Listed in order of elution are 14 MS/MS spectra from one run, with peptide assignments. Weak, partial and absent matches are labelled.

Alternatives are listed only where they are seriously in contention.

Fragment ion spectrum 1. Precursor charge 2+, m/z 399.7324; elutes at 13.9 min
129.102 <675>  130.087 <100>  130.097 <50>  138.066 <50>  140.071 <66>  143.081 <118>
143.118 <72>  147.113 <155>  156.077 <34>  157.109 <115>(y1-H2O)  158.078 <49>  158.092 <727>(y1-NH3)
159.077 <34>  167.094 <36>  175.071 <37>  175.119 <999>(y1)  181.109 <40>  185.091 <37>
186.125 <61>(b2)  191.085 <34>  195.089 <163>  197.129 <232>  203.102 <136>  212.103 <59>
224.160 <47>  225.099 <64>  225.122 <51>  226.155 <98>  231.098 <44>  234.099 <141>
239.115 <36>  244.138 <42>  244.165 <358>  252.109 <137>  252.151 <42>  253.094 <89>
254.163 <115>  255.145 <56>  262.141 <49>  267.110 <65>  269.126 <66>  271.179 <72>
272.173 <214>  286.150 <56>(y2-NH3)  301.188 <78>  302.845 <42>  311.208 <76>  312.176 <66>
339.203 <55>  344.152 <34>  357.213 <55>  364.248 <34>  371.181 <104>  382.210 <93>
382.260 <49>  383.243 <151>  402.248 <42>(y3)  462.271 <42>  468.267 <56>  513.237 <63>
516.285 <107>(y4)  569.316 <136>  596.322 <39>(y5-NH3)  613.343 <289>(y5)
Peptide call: GKPNVQR
Confidence in the match: weak
Other candidates: nothing close

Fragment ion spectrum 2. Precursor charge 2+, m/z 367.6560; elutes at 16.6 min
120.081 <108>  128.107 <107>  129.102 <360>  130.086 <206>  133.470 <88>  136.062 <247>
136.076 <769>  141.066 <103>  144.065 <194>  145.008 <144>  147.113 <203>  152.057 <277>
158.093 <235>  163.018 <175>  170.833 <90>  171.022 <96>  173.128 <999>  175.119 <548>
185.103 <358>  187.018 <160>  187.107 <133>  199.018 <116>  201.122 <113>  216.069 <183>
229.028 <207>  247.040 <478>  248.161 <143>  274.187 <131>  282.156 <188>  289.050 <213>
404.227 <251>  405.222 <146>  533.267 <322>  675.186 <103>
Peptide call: not identified

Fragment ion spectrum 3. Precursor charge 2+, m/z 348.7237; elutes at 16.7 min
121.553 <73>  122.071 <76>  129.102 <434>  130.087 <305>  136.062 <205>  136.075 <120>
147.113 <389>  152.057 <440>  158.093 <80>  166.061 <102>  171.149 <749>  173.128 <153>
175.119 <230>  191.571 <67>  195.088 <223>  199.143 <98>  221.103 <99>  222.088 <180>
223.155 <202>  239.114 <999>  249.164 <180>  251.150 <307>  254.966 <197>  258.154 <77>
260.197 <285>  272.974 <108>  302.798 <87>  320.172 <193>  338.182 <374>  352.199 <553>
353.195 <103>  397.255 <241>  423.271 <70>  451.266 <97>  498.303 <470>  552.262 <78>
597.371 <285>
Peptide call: no peptide assigned

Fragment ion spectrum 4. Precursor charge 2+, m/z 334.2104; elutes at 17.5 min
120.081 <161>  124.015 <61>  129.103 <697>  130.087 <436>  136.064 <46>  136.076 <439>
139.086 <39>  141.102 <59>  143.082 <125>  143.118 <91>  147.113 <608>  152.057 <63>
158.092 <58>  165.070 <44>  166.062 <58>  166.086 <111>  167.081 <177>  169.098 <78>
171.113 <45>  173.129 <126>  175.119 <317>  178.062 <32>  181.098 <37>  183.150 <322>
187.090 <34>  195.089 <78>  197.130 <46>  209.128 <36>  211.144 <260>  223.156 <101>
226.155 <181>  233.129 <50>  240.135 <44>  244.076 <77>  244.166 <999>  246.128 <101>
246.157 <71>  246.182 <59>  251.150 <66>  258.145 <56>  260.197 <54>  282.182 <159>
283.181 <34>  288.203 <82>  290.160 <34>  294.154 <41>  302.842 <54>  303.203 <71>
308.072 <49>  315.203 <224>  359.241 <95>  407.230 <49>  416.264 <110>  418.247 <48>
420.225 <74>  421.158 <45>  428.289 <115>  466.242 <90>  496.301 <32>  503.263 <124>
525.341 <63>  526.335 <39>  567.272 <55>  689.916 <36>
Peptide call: none found

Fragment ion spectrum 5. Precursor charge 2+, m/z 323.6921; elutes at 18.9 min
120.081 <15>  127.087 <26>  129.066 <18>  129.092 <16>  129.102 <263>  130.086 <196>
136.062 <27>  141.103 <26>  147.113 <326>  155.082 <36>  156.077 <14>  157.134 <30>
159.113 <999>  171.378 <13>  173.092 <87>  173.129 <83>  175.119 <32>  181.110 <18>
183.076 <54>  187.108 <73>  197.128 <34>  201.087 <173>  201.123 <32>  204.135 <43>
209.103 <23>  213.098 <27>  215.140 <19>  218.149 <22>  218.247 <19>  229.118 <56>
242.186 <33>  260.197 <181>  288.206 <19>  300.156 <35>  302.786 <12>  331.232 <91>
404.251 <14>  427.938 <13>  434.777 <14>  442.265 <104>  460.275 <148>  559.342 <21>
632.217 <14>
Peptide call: no reliable match

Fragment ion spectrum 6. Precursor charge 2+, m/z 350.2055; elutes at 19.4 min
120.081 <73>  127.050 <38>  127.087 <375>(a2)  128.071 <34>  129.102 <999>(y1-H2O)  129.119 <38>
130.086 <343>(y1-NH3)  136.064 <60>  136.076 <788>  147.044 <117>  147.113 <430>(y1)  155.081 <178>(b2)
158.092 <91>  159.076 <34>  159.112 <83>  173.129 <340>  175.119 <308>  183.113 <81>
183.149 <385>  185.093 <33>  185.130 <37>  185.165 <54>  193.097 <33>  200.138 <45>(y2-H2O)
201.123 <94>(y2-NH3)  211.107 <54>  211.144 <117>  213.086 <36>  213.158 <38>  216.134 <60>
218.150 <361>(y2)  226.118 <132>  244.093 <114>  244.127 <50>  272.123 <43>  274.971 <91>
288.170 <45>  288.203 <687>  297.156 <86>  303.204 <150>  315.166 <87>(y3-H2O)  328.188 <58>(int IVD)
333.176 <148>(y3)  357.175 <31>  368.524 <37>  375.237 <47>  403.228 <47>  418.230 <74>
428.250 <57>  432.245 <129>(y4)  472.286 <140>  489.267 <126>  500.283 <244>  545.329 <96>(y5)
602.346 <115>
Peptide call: GPIVDAK
Confidence in the match: strong
Other candidates: nothing close

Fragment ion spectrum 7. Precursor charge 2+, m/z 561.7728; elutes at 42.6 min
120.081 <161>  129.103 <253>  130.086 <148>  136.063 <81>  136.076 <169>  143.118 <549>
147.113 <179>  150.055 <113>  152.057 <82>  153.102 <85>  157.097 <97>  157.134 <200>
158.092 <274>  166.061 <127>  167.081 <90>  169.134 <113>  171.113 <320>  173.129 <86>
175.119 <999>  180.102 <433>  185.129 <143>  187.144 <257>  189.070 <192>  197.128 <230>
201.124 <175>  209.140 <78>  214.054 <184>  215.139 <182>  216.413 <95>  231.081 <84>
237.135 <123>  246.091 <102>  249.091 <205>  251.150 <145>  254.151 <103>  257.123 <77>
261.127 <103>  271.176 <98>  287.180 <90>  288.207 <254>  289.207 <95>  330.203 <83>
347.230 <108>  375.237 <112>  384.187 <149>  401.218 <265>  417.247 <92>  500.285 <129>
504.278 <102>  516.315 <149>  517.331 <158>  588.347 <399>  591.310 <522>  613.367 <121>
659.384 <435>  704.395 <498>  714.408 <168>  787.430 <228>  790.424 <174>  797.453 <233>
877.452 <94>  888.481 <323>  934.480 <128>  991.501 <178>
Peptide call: no peptide assigned

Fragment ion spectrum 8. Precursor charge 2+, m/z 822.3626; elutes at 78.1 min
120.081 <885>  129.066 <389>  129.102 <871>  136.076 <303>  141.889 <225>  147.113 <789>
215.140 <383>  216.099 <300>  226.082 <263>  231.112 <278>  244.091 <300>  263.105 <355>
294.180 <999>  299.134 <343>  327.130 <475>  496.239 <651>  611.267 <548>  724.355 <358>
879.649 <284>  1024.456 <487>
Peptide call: unidentified

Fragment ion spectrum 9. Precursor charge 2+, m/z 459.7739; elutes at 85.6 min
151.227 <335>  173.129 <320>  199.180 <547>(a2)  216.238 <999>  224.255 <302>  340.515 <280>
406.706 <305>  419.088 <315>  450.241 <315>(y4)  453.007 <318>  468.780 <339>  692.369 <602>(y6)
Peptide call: LIELAFGR
Confidence in the match: moderate
Other candidates: nothing close

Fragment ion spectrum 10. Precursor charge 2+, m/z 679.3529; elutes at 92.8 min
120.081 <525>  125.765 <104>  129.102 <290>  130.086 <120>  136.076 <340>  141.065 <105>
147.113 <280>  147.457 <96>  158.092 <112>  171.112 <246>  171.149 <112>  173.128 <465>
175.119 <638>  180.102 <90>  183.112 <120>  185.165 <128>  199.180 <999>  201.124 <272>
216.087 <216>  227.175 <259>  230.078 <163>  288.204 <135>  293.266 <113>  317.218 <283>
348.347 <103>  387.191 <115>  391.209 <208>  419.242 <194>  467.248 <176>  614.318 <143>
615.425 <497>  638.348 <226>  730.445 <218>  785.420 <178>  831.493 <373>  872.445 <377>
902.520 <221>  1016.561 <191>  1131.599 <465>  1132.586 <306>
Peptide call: no peptide assigned

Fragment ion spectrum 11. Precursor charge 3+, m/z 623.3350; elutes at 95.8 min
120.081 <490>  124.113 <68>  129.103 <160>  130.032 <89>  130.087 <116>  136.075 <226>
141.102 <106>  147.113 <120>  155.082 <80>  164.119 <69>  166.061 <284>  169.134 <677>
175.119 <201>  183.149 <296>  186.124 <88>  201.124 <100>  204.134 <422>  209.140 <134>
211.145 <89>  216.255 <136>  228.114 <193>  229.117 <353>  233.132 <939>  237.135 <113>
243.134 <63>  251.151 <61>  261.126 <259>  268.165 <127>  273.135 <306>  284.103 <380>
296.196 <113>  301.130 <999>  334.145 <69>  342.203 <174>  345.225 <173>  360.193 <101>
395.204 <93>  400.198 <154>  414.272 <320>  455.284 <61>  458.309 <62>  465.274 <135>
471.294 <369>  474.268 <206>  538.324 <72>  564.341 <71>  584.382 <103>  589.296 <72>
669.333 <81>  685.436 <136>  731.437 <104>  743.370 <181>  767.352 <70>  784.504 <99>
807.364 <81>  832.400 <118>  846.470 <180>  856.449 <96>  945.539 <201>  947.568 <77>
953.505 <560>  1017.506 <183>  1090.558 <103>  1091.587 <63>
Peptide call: not identified
Several fragments fit a peptide of similar m/z: YHVDFLGPLGK, 2+, precursor 623.34. Ions: y1 147.113, y2 204.134, b2 301.130, b3 400.198, y4 414.272, y5 471.294, b7 832.400, y8 846.470, y9 945.539

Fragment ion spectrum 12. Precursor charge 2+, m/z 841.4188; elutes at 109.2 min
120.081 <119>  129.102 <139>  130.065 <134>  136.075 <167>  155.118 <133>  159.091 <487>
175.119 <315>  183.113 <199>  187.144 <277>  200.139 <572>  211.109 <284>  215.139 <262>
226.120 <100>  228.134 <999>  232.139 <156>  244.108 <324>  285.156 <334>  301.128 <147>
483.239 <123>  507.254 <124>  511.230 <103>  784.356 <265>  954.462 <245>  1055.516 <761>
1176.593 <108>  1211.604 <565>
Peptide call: no confident match

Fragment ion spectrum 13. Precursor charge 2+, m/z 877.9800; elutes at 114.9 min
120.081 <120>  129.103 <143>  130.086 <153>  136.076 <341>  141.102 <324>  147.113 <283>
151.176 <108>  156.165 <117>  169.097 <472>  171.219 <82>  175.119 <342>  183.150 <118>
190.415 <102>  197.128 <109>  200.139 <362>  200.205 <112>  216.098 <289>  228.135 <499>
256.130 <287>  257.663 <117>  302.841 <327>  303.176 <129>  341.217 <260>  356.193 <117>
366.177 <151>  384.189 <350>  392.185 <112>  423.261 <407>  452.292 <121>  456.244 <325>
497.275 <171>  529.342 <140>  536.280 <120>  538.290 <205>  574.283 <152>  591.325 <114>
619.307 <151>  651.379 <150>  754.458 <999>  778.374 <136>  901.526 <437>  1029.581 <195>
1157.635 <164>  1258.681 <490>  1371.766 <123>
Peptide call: unidentified

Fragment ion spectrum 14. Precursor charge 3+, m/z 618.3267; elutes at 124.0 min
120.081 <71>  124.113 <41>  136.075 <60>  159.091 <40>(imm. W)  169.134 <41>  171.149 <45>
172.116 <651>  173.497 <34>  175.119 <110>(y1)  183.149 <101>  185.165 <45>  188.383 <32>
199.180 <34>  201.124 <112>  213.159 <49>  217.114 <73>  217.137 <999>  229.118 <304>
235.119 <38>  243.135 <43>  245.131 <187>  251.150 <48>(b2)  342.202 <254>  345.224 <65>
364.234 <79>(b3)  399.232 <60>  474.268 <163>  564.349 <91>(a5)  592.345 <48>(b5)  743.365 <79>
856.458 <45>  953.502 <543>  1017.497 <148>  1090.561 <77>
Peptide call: HLIDIKNWQPTSSASR
Confidence in the match: weak
Other candidates: nothing close

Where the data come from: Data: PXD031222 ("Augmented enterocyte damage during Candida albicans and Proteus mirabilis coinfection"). Species listed for the study: Candida albicans and Proteus mirabilis HI4320. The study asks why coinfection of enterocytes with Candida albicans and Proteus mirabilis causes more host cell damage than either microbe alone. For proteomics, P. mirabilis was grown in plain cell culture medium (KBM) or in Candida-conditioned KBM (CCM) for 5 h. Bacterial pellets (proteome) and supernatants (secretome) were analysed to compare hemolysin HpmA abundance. Sample details: strain: HI4320; medium: KBM cell culture medium; treatment: none (unconditioned medium); time: 5 h. The proteins were cleaved with trypsin. Spectrometer: Q Exactive HF.